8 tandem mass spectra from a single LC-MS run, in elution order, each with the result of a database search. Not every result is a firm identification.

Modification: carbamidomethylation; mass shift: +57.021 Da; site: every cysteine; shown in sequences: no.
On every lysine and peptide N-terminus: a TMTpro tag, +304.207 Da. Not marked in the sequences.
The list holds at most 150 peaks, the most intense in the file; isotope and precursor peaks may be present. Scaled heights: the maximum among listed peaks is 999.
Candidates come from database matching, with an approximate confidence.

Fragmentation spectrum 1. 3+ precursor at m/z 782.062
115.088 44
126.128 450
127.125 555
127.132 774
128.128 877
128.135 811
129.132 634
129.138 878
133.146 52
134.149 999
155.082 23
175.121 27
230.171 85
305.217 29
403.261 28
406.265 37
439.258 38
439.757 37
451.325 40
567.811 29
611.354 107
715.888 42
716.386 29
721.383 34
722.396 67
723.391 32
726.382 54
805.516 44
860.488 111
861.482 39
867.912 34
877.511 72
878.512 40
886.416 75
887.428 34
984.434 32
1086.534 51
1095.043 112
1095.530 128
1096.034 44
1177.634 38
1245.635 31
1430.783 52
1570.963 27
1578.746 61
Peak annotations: 451.325 y1; 611.354 y2; 726.382 y3; 886.416 y4; 406.265 b1; 877.511 b5; 439.258 b5++; 860.488 b5-NH3; 1245.635 b9-NH3; 721.383 b11-NH3++; 305.217 tag ion; 126.128 reporter; 127.125 reporter; 127.132 reporter; 128.128 reporter; 128.135 reporter; 129.132 reporter; 129.138 reporter; 133.146 reporter; 134.149 reporter; 439.757 b5++ 13C; 878.512 b5 13C
Leading candidate: TSIRDPCAGPVCDCK (90%)
Calculated monoisotopic mass: 2343.1631 Da

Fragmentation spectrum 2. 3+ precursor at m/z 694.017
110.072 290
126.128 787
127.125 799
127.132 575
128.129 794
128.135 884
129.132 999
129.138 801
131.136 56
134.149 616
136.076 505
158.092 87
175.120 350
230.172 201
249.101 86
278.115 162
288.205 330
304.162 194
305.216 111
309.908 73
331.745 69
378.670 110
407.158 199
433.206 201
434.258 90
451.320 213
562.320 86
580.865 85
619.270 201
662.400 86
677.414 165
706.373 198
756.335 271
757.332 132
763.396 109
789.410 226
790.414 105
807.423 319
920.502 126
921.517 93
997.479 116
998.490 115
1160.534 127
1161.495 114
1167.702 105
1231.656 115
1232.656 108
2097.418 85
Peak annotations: 175.120 y1; 304.162 y2; 433.206 y3; 619.270 y5; 756.335 y6; 378.670 y6++; 997.479 y8; 1160.534 y9; 434.258 b1; 562.320 b2; 706.373 b4; 807.423 b5; 920.502 b6; 158.092 y1-NH3; 789.410 b5-H2O; 110.072 Imm-H; 136.076 Imm-Y; 305.216 tag ion; 126.128 reporter; 127.125 reporter; 127.132 reporter; 128.129 reporter; 128.135 reporter; 129.132 reporter; 129.138 reporter; 131.136 reporter; 134.149 reporter; 757.332 y6 13C; 790.414 b5-H2O 13C; 998.490 y8 13C
Leading candidate: EQSGTIYLQHADEER (99%)
Calculated monoisotopic mass: 2079.0194 Da

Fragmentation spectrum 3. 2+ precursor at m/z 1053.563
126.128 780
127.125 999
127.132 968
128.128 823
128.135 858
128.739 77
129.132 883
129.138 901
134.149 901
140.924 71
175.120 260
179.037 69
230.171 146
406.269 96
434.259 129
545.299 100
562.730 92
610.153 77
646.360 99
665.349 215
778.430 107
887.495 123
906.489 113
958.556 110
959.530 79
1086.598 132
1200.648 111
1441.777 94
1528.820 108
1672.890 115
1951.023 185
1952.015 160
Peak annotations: 175.120 y1; 545.299 y4; 646.360 y5; 887.495 y7; 958.556 y8; 1086.598 y9; 1200.648 y10; 1441.777 y12; 1528.820 y13; 1672.890 y15; 434.259 b1; 665.349 b4; 778.430 b5; 906.489 b6; 406.269 a1; 126.128 reporter; 127.125 reporter; 127.132 reporter; 128.128 reporter; 128.135 reporter; 129.132 reporter; 129.138 reporter; 134.149 reporter
Leading candidate: EGSSLQNQALQTLQER (99%)
Calculated monoisotopic mass: 2105.1038 Da

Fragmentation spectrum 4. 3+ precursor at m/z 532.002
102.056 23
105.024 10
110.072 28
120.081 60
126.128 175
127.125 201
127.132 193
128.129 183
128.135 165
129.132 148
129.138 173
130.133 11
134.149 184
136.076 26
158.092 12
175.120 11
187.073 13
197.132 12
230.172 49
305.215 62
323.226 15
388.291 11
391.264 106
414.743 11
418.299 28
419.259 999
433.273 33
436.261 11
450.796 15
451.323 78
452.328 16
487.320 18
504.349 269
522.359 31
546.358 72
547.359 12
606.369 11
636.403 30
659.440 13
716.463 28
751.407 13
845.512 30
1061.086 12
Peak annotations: 451.323 y1; 522.359 y2; 636.403 y3; 433.273 b2; 546.358 b3; 659.440 b4; 716.463 b5; 845.512 b6; 504.349 y2-H2O; 102.056 Imm-E; 305.215 tag ion; 126.128 reporter; 127.125 reporter; 127.132 reporter; 128.129 reporter; 128.135 reporter; 129.132 reporter; 129.138 reporter; 130.133 reporter; 134.149 reporter; 452.328 y1 13C; 547.359 b3 13C
Leading candidate: GALLGEINAK (90%)
Calculated monoisotopic mass: 1592.9747 Da

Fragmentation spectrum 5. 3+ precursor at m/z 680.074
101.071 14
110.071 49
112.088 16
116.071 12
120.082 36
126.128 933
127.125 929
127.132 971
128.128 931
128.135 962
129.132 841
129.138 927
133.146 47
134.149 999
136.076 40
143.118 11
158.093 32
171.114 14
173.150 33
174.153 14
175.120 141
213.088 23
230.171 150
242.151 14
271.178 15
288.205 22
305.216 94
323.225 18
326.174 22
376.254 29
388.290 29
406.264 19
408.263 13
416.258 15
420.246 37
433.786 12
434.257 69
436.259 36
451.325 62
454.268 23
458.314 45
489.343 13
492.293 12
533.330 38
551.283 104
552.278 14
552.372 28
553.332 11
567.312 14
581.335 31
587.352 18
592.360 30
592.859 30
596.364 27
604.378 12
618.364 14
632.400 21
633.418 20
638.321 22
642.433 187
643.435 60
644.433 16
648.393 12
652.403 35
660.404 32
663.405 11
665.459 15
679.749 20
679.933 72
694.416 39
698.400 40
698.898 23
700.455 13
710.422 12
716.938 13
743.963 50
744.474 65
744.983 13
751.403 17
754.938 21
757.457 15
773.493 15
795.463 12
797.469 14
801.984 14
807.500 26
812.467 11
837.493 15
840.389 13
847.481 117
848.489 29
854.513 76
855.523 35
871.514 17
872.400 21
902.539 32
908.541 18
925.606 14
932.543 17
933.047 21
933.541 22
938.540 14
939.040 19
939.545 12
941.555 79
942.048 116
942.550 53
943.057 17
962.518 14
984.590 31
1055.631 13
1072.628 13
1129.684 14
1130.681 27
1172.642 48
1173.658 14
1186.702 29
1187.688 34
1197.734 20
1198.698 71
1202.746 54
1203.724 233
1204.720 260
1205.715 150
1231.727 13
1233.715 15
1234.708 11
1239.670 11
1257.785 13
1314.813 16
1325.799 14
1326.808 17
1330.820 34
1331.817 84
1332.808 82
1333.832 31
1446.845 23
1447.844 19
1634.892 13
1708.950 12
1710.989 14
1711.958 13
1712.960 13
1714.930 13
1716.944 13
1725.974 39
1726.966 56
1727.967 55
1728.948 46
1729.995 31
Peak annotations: 175.120 y1; 288.205 y2; 492.293 y4; 847.481 y7; 962.518 y8; 1172.642 y10; 434.257 b1; 433.786 b2++; 596.364 b5++; 716.938 b7++; 932.543 b11++; 158.093 y1-NH3; 271.178 y2-NH3; 587.352 b5-H2O++; 406.264 a1; 101.071 Imm-Q; 112.088 Imm-R-NH3; 120.082 Imm-F; 305.216 tag ion; 126.128 reporter; 127.125 reporter; 127.132 reporter; 128.128 reporter; 128.135 reporter; 129.132 reporter; 129.138 reporter; 133.146 reporter; 134.149 reporter; 848.489 y7 13C; 933.047 b11++ 13C; 933.541 b11++ 13C2
Leading candidate: EKPIDLQNFGLR (90%)
Calculated monoisotopic mass: 2037.1868 Da

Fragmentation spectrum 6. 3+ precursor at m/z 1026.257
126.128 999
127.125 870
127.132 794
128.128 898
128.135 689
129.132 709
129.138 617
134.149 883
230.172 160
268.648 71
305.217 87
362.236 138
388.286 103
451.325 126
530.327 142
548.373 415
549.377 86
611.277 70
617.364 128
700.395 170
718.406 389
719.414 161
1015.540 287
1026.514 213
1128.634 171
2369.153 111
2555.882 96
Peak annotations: 451.325 y1; 548.373 y2; 362.236 b1; 530.327 b3; 617.364 b4; 718.406 b5; 1015.540 b8; 1128.634 b9; 700.395 b5-H2O; 305.217 tag ion; 126.128 reporter; 127.125 reporter; 127.132 reporter; 128.128 reporter; 128.135 reporter; 129.132 reporter; 129.138 reporter; 134.149 reporter; 549.377 y2 13C; 719.414 b5 13C
Leading candidate: GPASTPAELPWTNIDLKEPK (90%)
Calculated monoisotopic mass: 3075.7426 Da

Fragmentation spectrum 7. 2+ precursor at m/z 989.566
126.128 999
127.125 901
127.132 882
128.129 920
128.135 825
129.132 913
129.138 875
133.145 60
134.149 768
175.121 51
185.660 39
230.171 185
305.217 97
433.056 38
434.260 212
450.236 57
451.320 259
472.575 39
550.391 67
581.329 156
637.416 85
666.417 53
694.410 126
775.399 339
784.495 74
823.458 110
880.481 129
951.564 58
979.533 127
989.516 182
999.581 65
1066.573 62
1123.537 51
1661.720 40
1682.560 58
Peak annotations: 451.320 y1; 550.391 y2; 637.416 y3; 784.495 y4; 999.581 y6; 434.260 b1; 581.329 b2; 694.410 b3; 823.458 b4; 880.481 b5; 979.533 b6; 1066.573 b7; 666.417 a3; 305.217 tag ion; 126.128 reporter; 127.125 reporter; 127.132 reporter; 128.129 reporter; 128.135 reporter; 129.132 reporter; 129.138 reporter; 133.145 reporter; 134.149 reporter
Leading candidate: EFIEGVSQFSVK (99%)
Calculated monoisotopic mass: 1977.1068 Da

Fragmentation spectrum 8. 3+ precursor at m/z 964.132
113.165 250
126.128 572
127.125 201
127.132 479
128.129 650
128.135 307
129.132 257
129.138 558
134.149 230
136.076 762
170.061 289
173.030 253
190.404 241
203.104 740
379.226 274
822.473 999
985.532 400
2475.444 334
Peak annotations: 203.104 y2; 822.473 b5; 985.532 b6; 136.076 Imm-Y; 126.128 reporter; 127.125 reporter; 127.132 reporter; 128.129 reporter; 128.135 reporter; 129.132 reporter; 129.138 reporter; 134.149 reporter
Leading candidate: ALFADYLQSEVWDSEEGAEATAPS (60%)

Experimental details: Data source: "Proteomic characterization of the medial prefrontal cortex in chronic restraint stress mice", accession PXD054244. The analysed material came from Mus musculus. Proteins were cut into peptides with trypsin. The measurements were made on Orbitrap Fusion Lumos.